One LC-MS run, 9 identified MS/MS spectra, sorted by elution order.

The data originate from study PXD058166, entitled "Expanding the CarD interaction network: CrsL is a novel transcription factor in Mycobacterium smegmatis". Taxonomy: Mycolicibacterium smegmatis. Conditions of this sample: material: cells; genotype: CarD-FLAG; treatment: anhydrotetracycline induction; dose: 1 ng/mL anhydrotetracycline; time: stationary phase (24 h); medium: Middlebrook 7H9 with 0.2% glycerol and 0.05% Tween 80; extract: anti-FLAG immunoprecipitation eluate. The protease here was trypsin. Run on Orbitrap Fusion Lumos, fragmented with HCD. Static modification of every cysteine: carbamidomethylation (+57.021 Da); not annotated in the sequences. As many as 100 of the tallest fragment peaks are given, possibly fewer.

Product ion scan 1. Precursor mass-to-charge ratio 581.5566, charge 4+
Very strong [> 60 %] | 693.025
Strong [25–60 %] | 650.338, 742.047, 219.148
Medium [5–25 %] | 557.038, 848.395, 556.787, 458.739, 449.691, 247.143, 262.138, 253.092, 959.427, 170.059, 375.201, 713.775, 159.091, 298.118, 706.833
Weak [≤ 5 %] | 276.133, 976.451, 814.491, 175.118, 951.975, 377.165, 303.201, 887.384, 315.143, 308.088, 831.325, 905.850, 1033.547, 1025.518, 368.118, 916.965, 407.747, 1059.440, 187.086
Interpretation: VFQVLRAPHTEEPTNWSRR
P(correct): 90%
Peak annotations:
m/z 175.118: y1
m/z 458.739: y7^2+
m/z 706.833: y11^2+
m/z 650.338: y16^3+
m/z 693.025: y17^3+
m/z 742.047: y18^3+
m/z 556.787: y18^4+
m/z 247.143: b2
m/z 375.201: b3
m/z 814.491: b7
m/z 407.747: b7^2+
m/z 219.148: a2
m/z 276.133: internal FQ
m/z 159.091: imm. W
m/z 557.038: y18^4+ M+1

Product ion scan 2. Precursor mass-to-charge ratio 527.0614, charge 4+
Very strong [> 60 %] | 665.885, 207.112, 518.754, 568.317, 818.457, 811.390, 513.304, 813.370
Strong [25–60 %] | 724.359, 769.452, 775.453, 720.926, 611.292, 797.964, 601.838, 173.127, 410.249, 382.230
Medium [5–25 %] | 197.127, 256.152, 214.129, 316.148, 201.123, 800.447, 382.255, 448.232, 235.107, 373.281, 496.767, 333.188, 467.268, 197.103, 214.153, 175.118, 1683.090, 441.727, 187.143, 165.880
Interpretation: GRPVTGPGNRPLKSLSDLLK
P(correct): 90%
Peak annotations:
m/z 373.281: y3
m/z 187.143: y3^2+
m/z 775.453: y7
m/z 720.926: y13^2+
m/z 769.452: y14^2+
m/z 513.304: y14^3+
m/z 797.964: y15^2+
m/z 214.129: b2
m/z 410.249: b4
m/z 256.152: b5^2+
m/z 568.317: b6
m/z 333.188: b7^2+
m/z 496.767: b10^2+
m/z 601.838: b12^2+
m/z 665.885: b13^2+
m/z 197.103: b2-NH3
m/z 800.447: b16-H2O^2+
m/z 382.255: a4
m/z 173.127: internal VT-CO
m/z 197.127: internal PV
m/z 201.123: internal VT
m/z 316.148: internal LSD

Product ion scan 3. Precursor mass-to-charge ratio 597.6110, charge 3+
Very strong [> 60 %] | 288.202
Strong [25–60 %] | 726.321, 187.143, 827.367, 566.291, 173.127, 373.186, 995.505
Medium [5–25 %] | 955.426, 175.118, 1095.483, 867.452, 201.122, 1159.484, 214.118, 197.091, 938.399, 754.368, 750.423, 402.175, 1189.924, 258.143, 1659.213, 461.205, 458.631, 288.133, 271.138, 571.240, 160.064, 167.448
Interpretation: VNGFTIGM(+15.99)QTCYDLR
P(correct): 99%
Peak annotations:
m/z 175.118: y1
m/z 288.202: y2
m/z 566.291: y4
m/z 726.321: y5
m/z 827.367: y6
m/z 955.426: y7
m/z 1159.484: y9
m/z 214.118: b2
m/z 271.138: b3
m/z 938.399: y7-NH3
m/z 1095.483: y9-CH4SO
m/z 571.240: y9-H2O^2+
m/z 197.091: b2-NH3
Looks chimeric with: SLGALDSLTYR, 2+, precursor 598.32. Ions: b2 201.122, b3 258.143, y6 754.368, y7 867.452, y9 995.505

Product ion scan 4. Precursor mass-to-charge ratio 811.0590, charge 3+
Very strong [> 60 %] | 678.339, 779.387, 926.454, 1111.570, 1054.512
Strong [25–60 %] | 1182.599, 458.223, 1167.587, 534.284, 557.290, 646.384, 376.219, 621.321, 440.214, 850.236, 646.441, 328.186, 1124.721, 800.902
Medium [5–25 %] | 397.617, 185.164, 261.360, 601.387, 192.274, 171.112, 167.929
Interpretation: AVSEAVIDNSDYIQFTGSSATGAK
P(correct): 90%
Peak annotations:
m/z 376.219: y4
m/z 534.284: y6
m/z 621.321: y7
m/z 678.339: y8
m/z 779.387: y9
m/z 926.454: y10
m/z 1054.512: y11
m/z 1167.587: y12
m/z 171.112: b2
m/z 458.223: b5
m/z 557.290: b6
m/z 440.214: b5-H2O
m/z 328.186: internal VID

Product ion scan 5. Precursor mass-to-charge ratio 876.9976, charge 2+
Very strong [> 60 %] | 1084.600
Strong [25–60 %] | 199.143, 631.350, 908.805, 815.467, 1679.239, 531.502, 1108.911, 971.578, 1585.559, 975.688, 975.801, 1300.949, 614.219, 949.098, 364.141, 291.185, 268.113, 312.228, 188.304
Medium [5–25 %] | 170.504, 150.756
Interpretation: VVLLDEPTAALGVAQTR
P(correct): 90%
Peak annotations:
m/z 631.350: y6
m/z 815.467: y8
m/z 1084.600: y11
m/z 199.143: b2
m/z 312.228: b3

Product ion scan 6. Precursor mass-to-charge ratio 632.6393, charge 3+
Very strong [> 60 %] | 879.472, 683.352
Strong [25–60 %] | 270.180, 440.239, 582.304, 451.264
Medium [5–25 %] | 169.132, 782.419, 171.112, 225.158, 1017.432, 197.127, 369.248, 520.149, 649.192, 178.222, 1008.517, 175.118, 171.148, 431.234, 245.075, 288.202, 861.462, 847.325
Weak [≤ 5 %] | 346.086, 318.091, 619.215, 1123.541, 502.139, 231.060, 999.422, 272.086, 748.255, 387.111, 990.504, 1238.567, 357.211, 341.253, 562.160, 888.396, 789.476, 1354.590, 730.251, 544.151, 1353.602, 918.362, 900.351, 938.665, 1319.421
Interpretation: GLVVSSDDDEPVTMYLR
P(correct): 99%
Peak annotations:
m/z 175.118: y1
m/z 288.202: y2
m/z 451.264: y3
m/z 582.304: y4
m/z 683.352: y5
m/z 782.419: y6
m/z 879.472: y7
m/z 440.239: y7^2+
m/z 1008.517: y8
m/z 1123.541: y9
m/z 1238.567: y10
m/z 1353.602: y11
m/z 171.112: b2
m/z 270.180: b3
m/z 369.248: b4
m/z 888.396: b9
m/z 1017.432: b10
m/z 861.462: y7-H2O
m/z 431.234: y7-H2O^2+
m/z 990.504: y8-H2O
m/z 999.422: b10-H2O
m/z 341.253: a4
m/z 169.132: internal PV-CO
m/z 197.127: internal PV
m/z 231.060: internal DD
m/z 245.075: internal DE
m/z 318.091: internal SDD
m/z 346.086: internal DDD

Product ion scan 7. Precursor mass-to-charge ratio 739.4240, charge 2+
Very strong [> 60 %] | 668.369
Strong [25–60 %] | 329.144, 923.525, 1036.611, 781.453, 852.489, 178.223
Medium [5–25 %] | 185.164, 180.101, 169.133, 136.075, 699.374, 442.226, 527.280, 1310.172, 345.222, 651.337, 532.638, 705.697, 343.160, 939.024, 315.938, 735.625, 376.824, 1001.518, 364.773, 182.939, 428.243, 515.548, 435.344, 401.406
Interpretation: VNDILAALPAPERV
P(correct): 90%
Peak annotations:
m/z 668.369: y6
m/z 781.453: y7
m/z 852.489: y8
m/z 923.525: y9
m/z 1036.611: y10
m/z 329.144: b3
m/z 442.226: b4
m/z 651.337: y6-NH3
m/z 343.160: internal NDI

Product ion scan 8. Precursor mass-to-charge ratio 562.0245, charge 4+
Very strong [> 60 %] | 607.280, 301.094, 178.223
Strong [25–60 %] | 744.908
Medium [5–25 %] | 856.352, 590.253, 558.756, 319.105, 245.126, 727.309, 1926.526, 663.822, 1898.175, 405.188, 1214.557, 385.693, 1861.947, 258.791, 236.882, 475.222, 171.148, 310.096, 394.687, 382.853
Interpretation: QMVSVATAMIPFLEHDDANR
P(correct): 90%
Peak annotations:
m/z 475.222: y4
m/z 590.253: y5
m/z 727.309: y6
m/z 856.352: y7
m/z 558.756: y9^2+
m/z 607.280: y10^2+
m/z 405.188: y10^3+
m/z 663.822: y11^2+

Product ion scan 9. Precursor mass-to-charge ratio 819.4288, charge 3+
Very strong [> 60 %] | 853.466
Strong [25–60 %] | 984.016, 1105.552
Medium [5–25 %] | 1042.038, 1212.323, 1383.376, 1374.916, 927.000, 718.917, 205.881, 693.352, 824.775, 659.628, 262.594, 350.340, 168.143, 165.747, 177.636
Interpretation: VFGADNFPGDVLAAVGLDRPAAQR
P(correct): 90%
Peak annotations:
m/z 718.917: y14^2+
m/z 853.466: y17^2+
m/z 927.000: y18^2+
m/z 984.016: y19^2+
m/z 1105.552: y22^2+
m/z 1042.038: b21^2+